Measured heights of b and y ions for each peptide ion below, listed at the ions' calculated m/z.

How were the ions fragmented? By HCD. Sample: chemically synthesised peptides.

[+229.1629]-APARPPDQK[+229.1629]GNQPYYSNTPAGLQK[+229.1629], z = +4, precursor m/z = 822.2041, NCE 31
BEGIN PEAKS
301.207/0.04 "b1"
376.276/0.14 "y1"
421.768/0.46 "y6^2"
467.769/0.18 "b7^2"
472.292/0.07 "y7^2"
504.334/0.21 "y2"
573.662/0.07 "b12^3"
617.418/0.07 "y3"
660.367/0.21 "b14^3"
674.440/0.25 "y4"
714.721/0.25 "b15^3"
743.732/0.14 "b16^3"
745.477/0.14 "y5"
781.746/0.39 "b17^3"
815.429/1.00 "b18^3"
823.104/0.14 "y18^3"
842.530/0.96 "y6"
859.989/0.11 "b12^2"
871.459/0.14 "b20^3"
890.466/0.11 "b21^3"
928.161/0.07 "b22^3"
934.531/0.04 "b7"
943.577/0.11 "y7"
970.847/0.04 "b23^3"
990.047/0.07 "b14^2"
1057.620/0.07 "y8"
1071.578/0.07 "b15^2"
1115.094/0.04 "b16^2"
1144.652/0.11 "y9"
1172.116/0.11 "b17^2"
1176.639/0.04 "y17^2"
1222.640/0.18 "b18^2"
1307.716/0.04 "y10"
END PEAKS

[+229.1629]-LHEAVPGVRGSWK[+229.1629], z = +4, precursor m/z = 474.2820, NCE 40
BEGIN PEAKS
240.660/0.53 "b2^2"
305.182/0.81 "b3^2"
340.205/0.01 "y7^3"
340.700/0.37 "b4^2"
343.254/0.51 "b1"
372.556/0.04 "y8^3"
376.276/0.21 "y1"
431.758/0.02 "y5^2"
467.271/0.02 "b7^2"
480.313/0.76 "b2"
509.803/0.31 "y7^2"
558.330/1.00 "y8^2"
562.355/0.07 "y2"
607.864/0.08 "y9^2"
609.356/0.33 "b3"
643.383/0.08 "y10^2"
649.387/0.05 "y3"
680.393/0.23 "b4"
706.409/0.19 "y4"
707.904/0.02 "y11^2"
779.461/0.03 "b5"
1115.652/0.01 "y8"
END PEAKS

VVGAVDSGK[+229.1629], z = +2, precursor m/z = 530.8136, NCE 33
BEGIN PEAKS
199.144/0.29 "b2"
256.166/0.36 "b3"
327.203/0.46 "b4"
376.276/0.22 "y1"
433.297/0.31 "y2"
520.329/0.57 "y3"
635.356/1.00 "y4"
734.425/0.47 "y5"
805.462/0.07 "y6"
862.483/0.45 "y7"
END PEAKS

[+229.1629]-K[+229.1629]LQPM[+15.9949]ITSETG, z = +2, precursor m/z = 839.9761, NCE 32
BEGIN PEAKS
177.087/0.18 "y2"
306.130/0.03 "y3"
393.162/0.02 "y4"
494.209/0.05 "y5"
536.833/1.00 "b5^2"
587.428/0.33 "b1"
593.375/0.62 "b6^2"
607.293/0.02 "y6"
643.899/0.61 "b7^2"
687.415/0.28 "b8^2"
700.512/0.26 "b2"
751.936/0.47 "b9^2"
802.460/0.17 "b10^2"
828.571/0.85 "b3"
851.382/0.08 "y8"
925.624/0.01 "b4"
1072.659/0.06 "b5"
1185.743/0.05 "b6"
1286.791/0.03 "b7"
END PEAKS

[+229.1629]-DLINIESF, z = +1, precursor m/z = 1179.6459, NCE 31
BEGIN PEAKS
166.086/0.01 "y1"
345.197/0.33 "b1"
458.281/0.56 "b2"
571.365/0.58 "b3"
685.408/1.00 "b4"
798.492/0.48 "b5"
927.535/0.74 "b6"
1014.567/0.29 "b7"
END PEAKS

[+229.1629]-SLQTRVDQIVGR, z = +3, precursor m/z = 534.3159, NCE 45
BEGIN PEAKS
175.119/0.59 "y1"
232.140/0.19 "y2"
317.202/0.33 "b1"
331.209/0.27 "y3"
408.250/0.13 "b5^2"
430.286/0.40 "b2"
444.293/0.17 "y4"
457.785/0.02 "b6^2"
471.778/0.02 "y8^2"
515.298/1.00 "b7^2"
522.301/0.03 "y9^2"
558.345/0.38 "b3"
572.352/0.52 "y5"
579.327/0.41 "b8^2"
586.331/0.03 "y10^2"
635.869/0.05 "b9^2"
642.873/0.03 "y11^2"
659.393/0.12 "b4"
685.404/0.03 "b10^2"
687.378/0.28 "y6"
713.914/0.05 "b11^2"
786.447/0.18 "y7"
1029.589/0.04 "b7"
1157.648/0.03 "b8"
END PEAKS

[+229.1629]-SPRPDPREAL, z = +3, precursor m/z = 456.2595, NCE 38
BEGIN PEAKS
132.102/0.04 "y1"
203.139/0.01 "y2"
285.682/0.11 "b3^2"
317.202/0.13 "b1"
334.208/0.01 "b4^2"
391.722/1.00 "b5^2"
399.211/0.02 "y7^2"
440.248/0.02 "b6^2"
488.283/0.01 "y4"
585.336/0.59 "y5"
797.415/0.01 "y7"
END PEAKS

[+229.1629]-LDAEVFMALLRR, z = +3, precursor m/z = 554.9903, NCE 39
BEGIN PEAKS
175.119/0.68 "y1"
314.716/0.09 "y5^2"
343.254/0.09 "b1"
380.237/0.14 "y6^2"
444.304/0.09 "y3"
453.771/0.18 "y7^2"
458.281/0.27 "b2"
503.305/0.32 "y8^2"
529.318/0.27 "b3"
557.388/0.09 "y4"
603.345/0.45 "y10^2"
628.425/0.18 "y5"
658.361/1.00 "b4"
660.858/0.14 "y11^2"
744.926/0.23 "b11^2"
757.429/0.64 "b5"
759.466/0.14 "y6"
904.498/0.27 "b6"
906.534/0.09 "y7"
1106.575/0.05 "b8"
END PEAKS

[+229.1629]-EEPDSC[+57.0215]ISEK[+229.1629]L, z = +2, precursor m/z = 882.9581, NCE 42
BEGIN PEAKS
359.213/1.00 "b1"
488.255/0.94 "b2"
489.360/0.46 "y2"
585.308/0.06 "b3"
618.402/0.15 "y3"
700.335/0.61 "b4"
705.434/0.50 "y4"
787.367/0.09 "b5"
817.411/0.04 "b10^2"
818.518/0.13 "y5"
947.398/0.28 "b6"
978.549/0.07 "y6"
1060.482/0.09 "b7"
1065.581/0.17 "y7"
1147.514/0.09 "b8"
1180.608/0.03 "y8"
1276.557/0.07 "b9"
1277.661/0.20 "y9"
1406.703/0.04 "y10"
END PEAKS

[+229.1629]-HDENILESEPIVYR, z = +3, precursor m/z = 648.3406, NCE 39
BEGIN PEAKS
175.119/0.31 "y1"
184.118/0.04 "b1^2"
241.632/0.09 "b2^2"
306.153/0.30 "b3^2"
324.197/0.07 "y5^2"
338.182/0.11 "y2"
363.174/1.00 "b4^2"
367.229/0.19 "b1"
419.716/0.20 "b5^2"
437.251/0.14 "y3"
482.256/0.28 "b2"
550.335/0.07 "y4"
611.299/0.22 "b3"
647.388/0.71 "y5"
697.344/0.08 "b10^2"
725.342/0.92 "b4"
776.430/0.05 "y6"
838.426/0.25 "b5"
863.462/0.21 "y7"
951.510/0.03 "b6"
992.505/0.17 "y8"
1105.589/0.07 "y9"
END PEAKS

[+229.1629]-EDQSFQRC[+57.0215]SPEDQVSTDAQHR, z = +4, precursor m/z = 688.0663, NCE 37
BEGIN PEAKS
175.119/0.11 "y1"
256.140/0.04 "y4^2"
312.178/0.07 "y2"
313.654/0.03 "y5^2"
359.213/0.03 "b1"
364.178/0.04 "y6^2"
407.694/0.10 "y7^2"
440.236/0.05 "y3"
457.228/0.02 "y8^2"
474.240/0.12 "b2"
511.274/0.31 "y4"
560.783/0.05 "b7^2"
602.298/0.07 "b3"
626.300/0.21 "y5"
640.798/0.08 "b8^2"
684.314/0.58 "b9^2"
689.330/0.11 "b4"
727.348/0.26 "y6"
732.841/0.01 "b10^2"
797.362/0.46 "b11^2"
814.380/0.77 "y7"
836.399/0.03 "b5"
854.875/1.00 "b12^2"
913.449/0.14 "y8"
918.905/0.51 "b13^2"
964.457/0.01 "b6"
968.439/0.02 "b14^2"
1156.534/0.01 "y10"
END PEAKS

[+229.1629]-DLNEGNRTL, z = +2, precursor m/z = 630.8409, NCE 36
BEGIN PEAKS
132.102/0.07 "y1"
233.150/0.18 "y2"
389.251/0.07 "y3"
503.294/0.04 "y4"
514.770/1.00 "b7^2"
560.315/0.71 "y5"
565.294/0.36 "b8^2"
572.324/0.46 "b3"
689.358/0.21 "y6"
701.367/0.93 "b4"
758.388/0.29 "b5"
872.431/0.29 "b6"
END PEAKS

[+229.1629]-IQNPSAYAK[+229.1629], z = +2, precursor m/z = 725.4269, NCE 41
BEGIN PEAKS
343.254/0.93 "b1"
376.276/0.79 "y1"
447.313/0.56 "y2"
471.313/0.87 "b2"
585.356/0.78 "b3"
610.376/0.51 "y3"
681.413/0.33 "y4"
682.409/0.13 "b4"
768.445/0.22 "y5"
769.441/0.23 "b5"
840.478/0.28 "b6"
865.498/1.00 "y6"
979.541/0.25 "y7"
1003.541/0.19 "b7"
1074.578/0.11 "b8"
1107.600/0.19 "y8"
END PEAKS